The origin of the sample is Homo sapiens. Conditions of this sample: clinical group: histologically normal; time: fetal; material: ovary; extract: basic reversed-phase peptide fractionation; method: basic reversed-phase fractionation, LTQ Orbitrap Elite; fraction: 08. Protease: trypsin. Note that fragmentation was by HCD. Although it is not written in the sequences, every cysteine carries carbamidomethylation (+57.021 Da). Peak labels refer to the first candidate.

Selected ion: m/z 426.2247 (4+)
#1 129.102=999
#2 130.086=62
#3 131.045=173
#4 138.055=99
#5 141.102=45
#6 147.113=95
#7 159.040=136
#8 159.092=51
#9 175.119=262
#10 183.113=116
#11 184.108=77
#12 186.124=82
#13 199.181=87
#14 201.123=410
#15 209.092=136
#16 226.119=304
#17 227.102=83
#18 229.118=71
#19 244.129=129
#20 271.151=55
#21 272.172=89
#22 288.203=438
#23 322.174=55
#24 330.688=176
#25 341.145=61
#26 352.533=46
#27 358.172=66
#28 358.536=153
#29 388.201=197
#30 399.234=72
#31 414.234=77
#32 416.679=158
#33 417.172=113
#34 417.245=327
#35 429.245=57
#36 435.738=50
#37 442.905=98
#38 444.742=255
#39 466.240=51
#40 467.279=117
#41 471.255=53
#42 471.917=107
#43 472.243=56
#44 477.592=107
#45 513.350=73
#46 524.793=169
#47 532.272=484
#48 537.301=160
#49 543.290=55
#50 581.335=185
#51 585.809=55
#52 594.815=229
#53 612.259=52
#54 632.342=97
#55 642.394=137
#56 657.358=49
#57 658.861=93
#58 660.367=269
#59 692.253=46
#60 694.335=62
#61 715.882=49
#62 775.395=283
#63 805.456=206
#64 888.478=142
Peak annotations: y1 +R 175.12, y2 +I 288.20, y3 +E 417.25, y4 +D 532.27, y5 +K 660.37, y5²⁺ 330.69, y6 +D 775.40, y6²⁺ 388.20, y7 +L 888.48, y7²⁺ 444.74, y9²⁺ +GK 537.30, y9³⁺ 358.54, y10²⁺ +D 594.82, y11²⁺ +K 658.86, y12²⁺ +N 715.88, y12³⁺ 477.59, b1 +[Carbamyl]-D 159.04, b10²⁺ 585.81, y3-H2O 399.23, y5-NH3²⁺ 322.17, y7-H2O²⁺ 435.74, b5-NH3 612.26, a1 131.05, a2 244.13, a3 358.17, GK internal 186.12, LD-CO internal 201.12, LD internal 229.12, DGKL internal 414.23, KDGK internal 429.25, LNKD internal 471.26, LDKD internal 472.24
Top hit: [Carbamyl]-DLNKDGKLDKDEIR (secure, 99%)
Elemental formula: C70H120N22O27
Share of listed intensity explained: 56%
Backbone bonds with an ion: 12 of 13
Organism: Homo sapiens
Observed mass: 1700.870 Da
Residues whose order the peaks leave open: G6-K7